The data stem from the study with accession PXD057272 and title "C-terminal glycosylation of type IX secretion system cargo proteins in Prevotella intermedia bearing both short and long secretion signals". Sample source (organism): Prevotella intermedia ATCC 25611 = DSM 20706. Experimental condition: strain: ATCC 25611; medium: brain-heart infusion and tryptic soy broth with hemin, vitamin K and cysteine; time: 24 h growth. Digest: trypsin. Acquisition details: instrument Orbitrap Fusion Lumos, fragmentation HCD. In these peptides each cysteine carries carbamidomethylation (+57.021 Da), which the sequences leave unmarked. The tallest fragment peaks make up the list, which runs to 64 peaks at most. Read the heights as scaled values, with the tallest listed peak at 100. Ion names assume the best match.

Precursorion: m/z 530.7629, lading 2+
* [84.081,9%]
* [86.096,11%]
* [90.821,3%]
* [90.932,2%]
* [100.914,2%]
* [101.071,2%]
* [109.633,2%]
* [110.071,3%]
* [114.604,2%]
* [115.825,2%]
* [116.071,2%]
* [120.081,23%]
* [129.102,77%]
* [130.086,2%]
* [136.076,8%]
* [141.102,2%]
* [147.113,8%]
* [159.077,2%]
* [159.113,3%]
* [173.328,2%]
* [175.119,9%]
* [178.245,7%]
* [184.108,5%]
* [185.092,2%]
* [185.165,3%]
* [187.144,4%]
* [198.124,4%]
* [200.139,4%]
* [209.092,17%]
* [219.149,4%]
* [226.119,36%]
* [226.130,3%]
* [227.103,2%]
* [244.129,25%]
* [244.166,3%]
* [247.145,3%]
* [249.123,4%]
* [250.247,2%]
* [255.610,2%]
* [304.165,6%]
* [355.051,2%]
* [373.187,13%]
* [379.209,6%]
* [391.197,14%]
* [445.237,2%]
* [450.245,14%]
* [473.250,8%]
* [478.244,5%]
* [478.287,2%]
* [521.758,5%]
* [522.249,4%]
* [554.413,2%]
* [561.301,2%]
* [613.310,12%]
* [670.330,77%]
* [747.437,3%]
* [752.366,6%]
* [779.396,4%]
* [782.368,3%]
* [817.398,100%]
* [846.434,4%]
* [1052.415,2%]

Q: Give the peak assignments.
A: {"175.119": "y1 +R", "379.209": "y3 +GF", "450.245": "y4 +A", "613.310": "y5 +Y", "670.330": "y6 +G", "817.398": "y7 +F", "473.250": "y8 2+ +K", "244.129": "b2 +DK", "391.197": "b3 +F", "226.119": "b2-H2O", "227.103": "b2-NH3", "373.187": "b3-H2O", "521.758": "p-H2O 2+", "522.249": "p-NH3 2+", "84.081": "imm(K-NH3)", "120.081": "imm(F)", "136.076": "imm(Y)"}

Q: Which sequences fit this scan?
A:
1. DKFGYAGFR 0.99

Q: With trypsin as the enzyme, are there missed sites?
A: Number missed: 1, directly after K2.

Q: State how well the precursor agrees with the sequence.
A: Calculated m/z 530.7642 implies an error of -2.4 ppm.

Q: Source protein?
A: Alpha-amylase (CTI18_04490, A0A2G8IAU7), residues 201 to 209 (shared; other genes: 13).

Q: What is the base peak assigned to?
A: The peak at m/z 817.398 comes from y7, that is, the last 7 residues (FGYAGFR), charge 1+.